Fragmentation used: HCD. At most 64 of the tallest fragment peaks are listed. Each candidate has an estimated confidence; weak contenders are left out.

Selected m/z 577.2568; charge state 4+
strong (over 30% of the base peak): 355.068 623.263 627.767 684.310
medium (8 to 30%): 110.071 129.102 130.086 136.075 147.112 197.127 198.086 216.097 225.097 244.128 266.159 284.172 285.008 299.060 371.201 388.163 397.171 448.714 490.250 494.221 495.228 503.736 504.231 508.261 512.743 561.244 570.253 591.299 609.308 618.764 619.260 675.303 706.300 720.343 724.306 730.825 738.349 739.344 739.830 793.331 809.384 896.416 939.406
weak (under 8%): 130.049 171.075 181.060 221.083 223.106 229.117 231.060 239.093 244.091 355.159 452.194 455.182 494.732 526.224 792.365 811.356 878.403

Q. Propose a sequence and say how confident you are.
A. KDSYETSQLDDQSAETHSHK (very strong)

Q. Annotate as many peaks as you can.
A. 110.071: immonium H | 129.102: y1-H2O | 130.086: y1-NH3 | 136.075: immonium Y | 147.112: y1 | 198.086: internal SQ-H2O | 216.097: internal SQ | 225.097: internal HS | 229.117: internal LD | 231.060: internal DD | 244.091: internal DQ | 244.128: b2 | 266.159: y2-H2O | 284.172: y2 | 371.201: y3 | 397.171: b7-H2O²⁺ | 448.714: y8²⁺ | 490.250: y4-H2O | 494.221: b4 | 503.736: y9-H2O²⁺ | 504.231: y9-NH3²⁺ | 508.261: y4 | 512.743: y9²⁺ | 561.244: y10-H2O²⁺ | 570.253: y10²⁺ | 591.299: y5-H2O | 609.308: y5 | 618.764: y11-H2O²⁺ | 619.260: y11-NH3²⁺ | 623.263: b5 | 627.767: y11²⁺ | 675.303: y12-H2O²⁺ | 684.310: y12²⁺ | 706.300: b6-H2O | 720.343: y6-H2O | 724.306: b6 | 738.349: y6 | 739.830: y13-NH3²⁺ | 792.365: y7-NH3 | 793.331: b7-H2O | 809.384: y7 | 878.403: y8-H2O | 896.416: y8 | 939.406: b8

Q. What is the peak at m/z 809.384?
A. m/z 809.384 corresponds to y7, i.e. the last 7 residues (AETHSHK), charge 1+.

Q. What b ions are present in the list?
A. b2, b4, b5, b6 and b8.